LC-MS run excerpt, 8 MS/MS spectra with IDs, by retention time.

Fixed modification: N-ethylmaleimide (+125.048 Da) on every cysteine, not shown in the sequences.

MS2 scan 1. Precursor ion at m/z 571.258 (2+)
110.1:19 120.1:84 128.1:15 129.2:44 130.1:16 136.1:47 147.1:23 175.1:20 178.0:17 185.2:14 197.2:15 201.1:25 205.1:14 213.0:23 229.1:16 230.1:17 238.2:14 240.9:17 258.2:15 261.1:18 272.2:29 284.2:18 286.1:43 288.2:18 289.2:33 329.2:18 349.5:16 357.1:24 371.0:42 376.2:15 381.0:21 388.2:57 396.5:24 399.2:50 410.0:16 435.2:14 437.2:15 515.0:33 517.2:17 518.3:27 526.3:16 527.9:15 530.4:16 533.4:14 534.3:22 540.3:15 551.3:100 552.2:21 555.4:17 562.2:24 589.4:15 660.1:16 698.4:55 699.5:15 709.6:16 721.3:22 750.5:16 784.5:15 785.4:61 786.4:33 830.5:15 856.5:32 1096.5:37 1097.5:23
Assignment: CGASFYVNR
Certainty: almost certain, 99%
Close rivals: none found
Formula: C50H72N14O15S
Calculated monoisotopic mass: 1140.5022 Da
Bond coverage: 7 of 8
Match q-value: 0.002
Neutral mass: 1140.501 Da
Peak assignments: 175.1 y1; 289.2 y2; 388.2 y3; 551.3 y4; 698.4 y5; 785.4 y6; 856.5 y7; 286.1 b2; 357.1 b3; 272.2 y2-NH3; 201.1 a1; 258.2 a2; 329.2 a3; 562.2 p-H2O++; 120.1 imm F; 136.1 imm Y; 552.2 y4 iso1; 699.5 y5 iso1; 786.4 y6 iso1

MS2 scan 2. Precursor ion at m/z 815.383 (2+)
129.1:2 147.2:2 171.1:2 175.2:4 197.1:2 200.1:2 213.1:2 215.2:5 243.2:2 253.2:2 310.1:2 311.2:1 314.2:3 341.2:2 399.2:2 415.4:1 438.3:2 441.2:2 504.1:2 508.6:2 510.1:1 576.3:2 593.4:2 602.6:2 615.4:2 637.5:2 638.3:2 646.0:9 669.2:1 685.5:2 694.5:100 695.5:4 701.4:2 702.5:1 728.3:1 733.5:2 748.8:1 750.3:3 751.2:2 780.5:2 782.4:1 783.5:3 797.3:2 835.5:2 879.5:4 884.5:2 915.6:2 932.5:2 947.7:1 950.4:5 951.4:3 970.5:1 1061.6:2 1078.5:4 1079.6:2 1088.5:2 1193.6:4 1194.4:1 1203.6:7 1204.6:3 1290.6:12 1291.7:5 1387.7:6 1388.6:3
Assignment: ELPPDQAEYCIAR
Certainty: almost certain, 99%
Close rivals: none found
Formula: C71H108N18O24S
Calculated monoisotopic mass: 1628.7505 Da
Bond coverage: 8 of 12
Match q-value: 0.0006
Neutral mass: 1628.751 Da
Peak assignments: 175.2 y1; 750.3 y5; 879.5 y6; 950.4 y7; 1078.5 y8; 1193.6 y9; 1290.6 y10; 646.0 y10++; 1387.7 y11; 694.5 y11++; 1061.6 y8-NH3; 215.2 a2; 751.2 y5 iso1; 951.4 y7 iso1; 1079.6 y8 iso1; 1291.7 y10 iso1; 1388.6 y11 iso1

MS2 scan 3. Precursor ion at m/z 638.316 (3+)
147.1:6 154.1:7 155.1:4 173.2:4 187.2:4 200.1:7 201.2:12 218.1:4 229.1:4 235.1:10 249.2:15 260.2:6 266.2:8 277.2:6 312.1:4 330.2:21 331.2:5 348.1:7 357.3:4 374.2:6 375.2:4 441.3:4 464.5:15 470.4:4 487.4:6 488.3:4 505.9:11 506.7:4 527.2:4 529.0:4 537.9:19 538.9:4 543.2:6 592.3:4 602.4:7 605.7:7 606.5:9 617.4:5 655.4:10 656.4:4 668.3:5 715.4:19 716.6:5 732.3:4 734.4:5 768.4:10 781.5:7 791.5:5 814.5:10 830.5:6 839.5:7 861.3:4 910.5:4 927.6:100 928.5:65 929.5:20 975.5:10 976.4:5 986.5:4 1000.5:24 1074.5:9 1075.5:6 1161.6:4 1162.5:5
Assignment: DLKPSNLAVNEDCELK
Certainty: almost certain, 99%
Close rivals: none found
Formula: C81H133N21O30S
Calculated monoisotopic mass: 1911.9248 Da
Bond coverage: 11 of 15
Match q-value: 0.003
Neutral mass: 1911.926 Da
Peak assignments: 147.1 y1; 260.2 y2; 617.4 y4; 732.3 y5; 861.3 y6; 975.5 y7; 1074.5 y8; 537.9 y8++; 229.1 b2; 357.3 b3; 655.4 b6; 768.4 b7; 839.5 b8; 201.2 a2; 656.4 b6 iso1; 976.4 y7 iso1; 1075.5 y8 iso1

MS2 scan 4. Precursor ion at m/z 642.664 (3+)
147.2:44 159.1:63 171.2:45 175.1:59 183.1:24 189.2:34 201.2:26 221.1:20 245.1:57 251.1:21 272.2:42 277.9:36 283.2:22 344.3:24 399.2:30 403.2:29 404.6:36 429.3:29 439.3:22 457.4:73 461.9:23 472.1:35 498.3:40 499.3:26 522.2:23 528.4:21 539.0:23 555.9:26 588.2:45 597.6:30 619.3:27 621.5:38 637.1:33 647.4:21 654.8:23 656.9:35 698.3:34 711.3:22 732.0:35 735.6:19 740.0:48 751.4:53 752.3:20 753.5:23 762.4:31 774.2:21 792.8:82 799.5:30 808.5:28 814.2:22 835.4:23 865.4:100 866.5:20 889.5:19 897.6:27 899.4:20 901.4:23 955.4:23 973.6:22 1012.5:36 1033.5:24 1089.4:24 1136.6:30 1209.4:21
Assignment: VVWLVSETFNYNAIDR
Certainty: almost certain, 99%
Close rivals: none found
Formula: C89H132N22O26
Calculated monoisotopic mass: 1924.9683 Da
Bond coverage: 6 of 15
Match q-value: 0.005
Protein: Phosphatidylinositol 4-kinase type 2-beta (PI4K2B, Q8TCG2)
Position in protein: 209-224
Taxon: Homo sapiens
Neutral mass: 1924.970 Da
Peak assignments: 175.1 y1; 403.2 y3; 751.4 y6; 865.4 y7; 1012.5 y8; 498.3 b4; 762.4 b13++; 753.5 b13-H2O++; 171.2 a2; 588.2 y5 or b10++; 159.1 imm W; 752.3 y6 iso1; 866.5 y7 iso1

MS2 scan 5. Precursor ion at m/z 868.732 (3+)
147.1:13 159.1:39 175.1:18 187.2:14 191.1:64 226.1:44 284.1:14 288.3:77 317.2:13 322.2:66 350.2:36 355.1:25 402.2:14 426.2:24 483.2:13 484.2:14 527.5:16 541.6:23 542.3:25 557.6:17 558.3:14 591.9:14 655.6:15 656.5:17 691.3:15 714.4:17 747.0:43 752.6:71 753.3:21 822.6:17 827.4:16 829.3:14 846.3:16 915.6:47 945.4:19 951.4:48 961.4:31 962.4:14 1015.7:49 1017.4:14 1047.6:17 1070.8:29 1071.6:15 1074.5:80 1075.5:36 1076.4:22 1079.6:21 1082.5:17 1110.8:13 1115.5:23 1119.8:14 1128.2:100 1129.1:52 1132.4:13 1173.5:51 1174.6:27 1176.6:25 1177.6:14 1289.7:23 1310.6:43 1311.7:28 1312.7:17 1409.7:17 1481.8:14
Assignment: YWPQEAGEYAVHVLCNSEDIR
Certainty: almost certain, 99%
Close rivals: none found
Formula: C116H166N30O37S
Calculated monoisotopic mass: 2603.1751 Da
Bond coverage: 12 of 20
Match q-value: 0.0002
Neutral mass: 2603.174 Da
Peak assignments: 175.1 y1; 288.3 y2; 1074.5 y8; 1173.5 y9; 1310.6 y10; 1409.7 y11; 591.9 y14+++; 915.6 y15++; 951.4 y16++; 1015.7 y17++; 1079.6 y18++; 1128.2 y19++; 752.6 y19+++; 350.2 b2; 558.3 b4-NH3; 322.2 a2; 822.6 y13++ or b14++; 961.4 y7 or b8; 159.1 imm W; 1075.5 y8 iso1; 1174.6 y9 iso1; 1311.7 y10 iso1

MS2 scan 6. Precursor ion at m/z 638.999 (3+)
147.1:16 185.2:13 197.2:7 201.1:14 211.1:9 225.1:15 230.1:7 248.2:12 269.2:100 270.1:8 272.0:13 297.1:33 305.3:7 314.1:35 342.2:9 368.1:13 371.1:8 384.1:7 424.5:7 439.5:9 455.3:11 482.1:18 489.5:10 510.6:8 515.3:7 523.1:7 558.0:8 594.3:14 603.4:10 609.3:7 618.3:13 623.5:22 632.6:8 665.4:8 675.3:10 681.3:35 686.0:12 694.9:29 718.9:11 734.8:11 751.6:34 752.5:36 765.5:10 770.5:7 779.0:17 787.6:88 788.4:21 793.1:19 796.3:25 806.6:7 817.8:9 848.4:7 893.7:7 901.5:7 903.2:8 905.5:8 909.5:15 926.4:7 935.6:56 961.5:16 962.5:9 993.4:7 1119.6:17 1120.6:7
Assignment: CLANLRPLLDSGTMGTK
Certainty: almost certain, 99%
Close rivals: none found
Formula: C81H139N23O26S2
Calculated monoisotopic mass: 1913.9703 Da
Bond coverage: 10 of 16
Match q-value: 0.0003
Neutral mass: 1913.975 Da
Peak assignments: 147.1 y1; 248.2 y2; 305.3 y3; 269.2 y5++; 594.3 y6; 681.3 y7; 455.3 y9++; 694.9 y13++; 751.6 y14++; 787.6 y15++; 342.2 b2; 618.3 b10++; 230.1 y2-H2O; 686.0 y13-H2O++; 201.1 a1; 314.1 a2; 796.3 y8 or b6; 1119.6 y11 or b9

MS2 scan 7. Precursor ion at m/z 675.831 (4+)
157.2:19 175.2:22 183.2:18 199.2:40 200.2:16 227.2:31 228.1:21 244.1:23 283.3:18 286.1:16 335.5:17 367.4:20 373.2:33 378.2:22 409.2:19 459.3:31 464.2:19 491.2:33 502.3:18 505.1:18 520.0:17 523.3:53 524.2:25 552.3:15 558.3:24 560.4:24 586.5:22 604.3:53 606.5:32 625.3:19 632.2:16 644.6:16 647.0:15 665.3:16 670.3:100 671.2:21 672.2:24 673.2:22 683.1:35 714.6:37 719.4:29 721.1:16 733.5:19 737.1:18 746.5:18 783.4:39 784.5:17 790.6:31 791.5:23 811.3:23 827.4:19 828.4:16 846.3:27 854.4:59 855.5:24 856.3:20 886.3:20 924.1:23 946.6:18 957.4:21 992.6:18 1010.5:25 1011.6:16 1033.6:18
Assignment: ILTEFLQFYEDQYGVALFNSM(ox)R
Certainty: highly likely, 90%
Close rivals: none found
Formula: C125H182N28O37S
Calculated monoisotopic mass: 2699.2941 Da
Bond coverage: 9 of 21
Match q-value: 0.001
Protein: Protein Niban 2 (NIBAN2, Q96TA1)
Position in protein: 24-45
Taxon: Homo sapiens
Neutral mass: 2699.295 Da
Peak assignments: 175.2 y1; 409.2 y3; 523.3 y4; 670.3 y5; 783.4 y6; 854.4 y7; 1010.5 y9; 227.2 b2; 604.3 b5; 924.1 b15++; 199.2 a2; 992.6 y16++ or b8; 524.2 y4 iso1; 671.2 y5 iso1; 784.5 y6 iso1; 855.5 y7 iso1; 1011.6 y9 iso1

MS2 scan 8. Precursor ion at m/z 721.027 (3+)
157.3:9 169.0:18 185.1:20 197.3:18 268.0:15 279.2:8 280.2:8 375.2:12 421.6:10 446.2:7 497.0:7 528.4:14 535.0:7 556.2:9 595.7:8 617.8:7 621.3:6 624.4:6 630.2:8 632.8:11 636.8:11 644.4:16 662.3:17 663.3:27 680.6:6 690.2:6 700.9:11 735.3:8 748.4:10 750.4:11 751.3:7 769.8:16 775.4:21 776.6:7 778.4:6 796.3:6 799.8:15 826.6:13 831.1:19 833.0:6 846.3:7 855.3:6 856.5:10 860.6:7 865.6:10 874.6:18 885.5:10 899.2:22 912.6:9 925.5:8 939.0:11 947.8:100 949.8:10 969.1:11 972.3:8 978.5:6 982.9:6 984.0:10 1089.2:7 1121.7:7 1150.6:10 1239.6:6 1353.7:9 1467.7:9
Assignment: VPAPSIEDICHVLSTVCK
Certainty: almost certain, 99%
Close rivals: none found
Formula: C95H153N23O30S2
Calculated monoisotopic mass: 2160.0595 Da
Bond coverage: 11 of 17
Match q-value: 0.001
Protein: Replication factor C subunit 3 (RFC3, P40938)
Position in protein: 184-201
Taxon: Homo sapiens
Neutral mass: 2160.059 Da
Peak assignments: 375.2 y2; 662.3 y5; 775.4 y6; 874.6 y7; 1239.6 y9; 1467.7 y11; 855.3 y13++; 899.2 y14++; 947.8 y15++; 982.9 y16++; 197.3 b2; 1150.6 b10; 750.4 b13++; 856.5 y7-H2O; 846.3 y13-H2O++; 644.4 b11++ or y5-H2O

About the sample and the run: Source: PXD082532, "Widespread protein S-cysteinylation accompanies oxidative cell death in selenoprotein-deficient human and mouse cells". Organisms in this study: Homo sapiens and Mus musculus. The study asks whether disrupting selenocysteine metabolism upstream of GPX4 drives oxidative cell death, measuring protein S-cysteinylation. PSTK-knockout human HT-1080 cells and Txnrd1-knockout mouse Pfa1 cells were treated with or without buthionine sulfoximine to deplete glutathione, in the presence of liproxstatin-1, and cysteinylated, NEM-capped and unmodified cysteines were quantified in the same run. The proteins had been digested by trypsin. Instrument: Orbitrap Fusion Lumos, HCD. Fragment m/z values are accurate only to about 0.5.